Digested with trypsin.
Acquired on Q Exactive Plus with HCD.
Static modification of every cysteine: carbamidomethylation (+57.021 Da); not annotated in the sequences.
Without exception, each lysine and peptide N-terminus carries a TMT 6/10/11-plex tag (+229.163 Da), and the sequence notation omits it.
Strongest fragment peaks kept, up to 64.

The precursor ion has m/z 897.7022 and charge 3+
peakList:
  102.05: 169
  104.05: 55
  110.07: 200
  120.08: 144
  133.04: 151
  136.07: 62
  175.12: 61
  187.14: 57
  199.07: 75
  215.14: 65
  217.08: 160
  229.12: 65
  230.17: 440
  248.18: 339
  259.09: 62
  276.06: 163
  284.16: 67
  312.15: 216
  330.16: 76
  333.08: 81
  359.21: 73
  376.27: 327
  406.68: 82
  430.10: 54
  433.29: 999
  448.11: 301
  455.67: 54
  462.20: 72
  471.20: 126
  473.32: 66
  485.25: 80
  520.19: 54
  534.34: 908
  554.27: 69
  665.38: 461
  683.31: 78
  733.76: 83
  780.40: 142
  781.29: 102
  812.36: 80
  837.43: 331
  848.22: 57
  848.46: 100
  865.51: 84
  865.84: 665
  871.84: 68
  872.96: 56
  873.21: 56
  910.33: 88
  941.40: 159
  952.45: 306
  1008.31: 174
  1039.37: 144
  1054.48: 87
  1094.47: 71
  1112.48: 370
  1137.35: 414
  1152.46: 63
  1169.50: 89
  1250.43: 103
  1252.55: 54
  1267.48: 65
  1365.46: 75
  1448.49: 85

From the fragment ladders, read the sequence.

The precursor is at m/z 897.7022, its charge is 3+, and its neutral mass is 2690.085 Da.

y ions, from the C-terminus, starting at water plus a proton (19.018):
y1 376.27: +357.25 = K(+229.16)
y2 433.29: +57.02 = G
y3 534.34: +101.05 = T
y4 665.38: +131.04 = M
y5 780.40: +115.02 = D
y6 837.43: +57.03 = G
y7 952.45: +115.02 = D
y8 1112.48: +160.03 = C(+57.02)
Remaining mass between the last y ion and MH+: 1578.61 = a stretch of undetermined residues

b ladder from the N-terminus, baseline proton = 1.007:
b1 359.21: +358.20 = E with the terminal +229.16
b ion 1008.31: +649.10 = a stretch of undetermined residues
b ion 1137.35: +129.04 = E
b ion 1250.43: +113.08 = L/I
b ion 1365.46: +115.03 = D

The complement of y 1112.48 lies 214.16 from b 1365.46: a stretch of undetermined residues

What the steps support is E<649.10>ELD<214.16>CDGDMTGK; they leave the rest open. I and L are not distinguished.

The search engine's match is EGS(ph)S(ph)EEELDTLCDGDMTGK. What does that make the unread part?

649.10 Da is GS(ph)S(ph)EE, whose residues add up to 649.103.
214.16 Da is TL, whose residues add up to 214.132.
Total: 2690.078 Da calculated, 2690.085 Da from the precursor.

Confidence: 99%
Peak assignments: 102.05 [imm(E)], 104.05 [imm(M)], 133.04 [imm(C(cam))], 187.14 [internal-TL-CO], 199.07 [internal-DT-H2O], 215.14 [internal-TL], 217.08 [internal-DT], 229.12 [internal-LD], 230.17 [tag ion], 259.09 [internal-EE], 276.06 [internal-CD], 312.15 [internal-LDT-H2O], 330.16 [internal-LDT], 333.08 [internal-CDG], 359.21 [b1], 376.27 [y1], 433.29 [y2], 448.11 [internal-CDGD], 485.25 [b3-H3PO4], 534.34 [y3], 665.38 [y4], 780.40 [y5], 781.29 [b5-H3PO4], 837.43 [y6], 910.33 [b6-H3PO4], 952.45 [y7], 1008.31 [b6], 1039.37 [b7-H3PO4], 1094.47 [y8-H2O], 1112.48 [y8], 1137.35 [b7], 1152.46 [b8-H3PO4], 1250.43 [b8], 1267.48 [b9-H3PO4], 1365.46 [b9], 1448.49 [b10-H2O]